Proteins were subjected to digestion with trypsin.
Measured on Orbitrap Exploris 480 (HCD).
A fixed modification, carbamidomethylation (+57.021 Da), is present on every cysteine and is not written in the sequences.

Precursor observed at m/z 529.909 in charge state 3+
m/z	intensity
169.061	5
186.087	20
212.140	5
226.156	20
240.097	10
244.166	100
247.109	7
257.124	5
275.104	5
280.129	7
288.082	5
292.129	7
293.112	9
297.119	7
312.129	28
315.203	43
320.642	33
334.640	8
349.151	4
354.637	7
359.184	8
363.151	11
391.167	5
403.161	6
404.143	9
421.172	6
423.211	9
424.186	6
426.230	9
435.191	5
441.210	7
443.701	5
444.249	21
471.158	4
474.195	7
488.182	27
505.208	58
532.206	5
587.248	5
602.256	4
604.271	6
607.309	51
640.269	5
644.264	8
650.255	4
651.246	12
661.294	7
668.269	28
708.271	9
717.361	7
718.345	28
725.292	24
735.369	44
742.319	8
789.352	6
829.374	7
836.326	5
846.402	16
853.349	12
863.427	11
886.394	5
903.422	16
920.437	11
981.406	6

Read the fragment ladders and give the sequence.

The precursor ion (m/z 529.909, charge 3+) has a neutral mass of 1586.705 Da.

Stepping through the y ions from the C-terminus, beginning from water plus a proton (19.018):
y2 244.166: +225.148 = a gap, perhaps K + P
y3 315.203: +71.037 = A
y4 444.249: +129.046 = E
y5 607.309: +163.060 = Y
y6 735.369: +128.060 = Q
y7 863.427: +128.058 = Q
Beyond the last y ion, up to the whole peptide (MH+): 724.29 = a stretch of undetermined residues

From a start of one proton (1.007), the b ions read from the N-terminal end:
b(n) 391.167: +390.160 = a stretch of undetermined residues
b(n) 505.208: +114.041 = N
b(n) 668.269: +163.061 = Y
b(n) 725.292: +57.023 = G
b(n) 853.349: +128.057 = Q
b(n) 981.406: +128.057 = Q

Partial sequence: [390.160 Da]NYGQQYEA[225.148 Da].

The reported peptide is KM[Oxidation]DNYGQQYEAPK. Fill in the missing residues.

390.160 = KM[Oxidation]D (calculated 390.157)
225.148 = PK (calculated 225.148)
Calculated mass 1586.704 Da; observed 1586.705 Da.

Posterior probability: 99%
Fragment matches: [(186.087, "int. GQ"), (212.140, "b2-CH4SO"), (226.156, "y2-H2O"), (244.166, "y2"), (257.124, "int. QQ"), (275.104, "int. YE-H2O"), (292.129, "int. QY"), (293.112, "int. YE"), (315.203, "y3"), (334.640, "b5++"), (349.151, "int. YGQ"), (354.637, "b6-NH3++"), (359.184, "y6-H2O++"), (363.151, "b6++"), (391.167, "b3"), (403.161, "int. QYE-H2O"), (421.172, "int. QYE"), (423.211, "y7-H2O++"), (426.230, "y4-H2O"), (441.210, "b4-CH4SO"), (444.249, "y4"), (488.182, "b4-NH3"), (505.208, "b4"), (604.271, "b5-CH4SO"), (607.309, "y5"), (650.255, "b5-H2O"), (651.246, "b5-NH3"), (661.294, "b6-CH4SO"), (668.269, "b5"), (708.271, "b6-NH3"), (717.361, "y6-H2O"), (718.345, "y6-NH3"), (725.292, "b6"), (735.369, "y6"), (789.352, "b7-CH4SO"), (836.326, "b7-NH3"), (846.402, "y7-NH3"), (853.349, "b7"), (863.427, "y7"), (903.422, "y8-NH3"), (981.406, "b8")]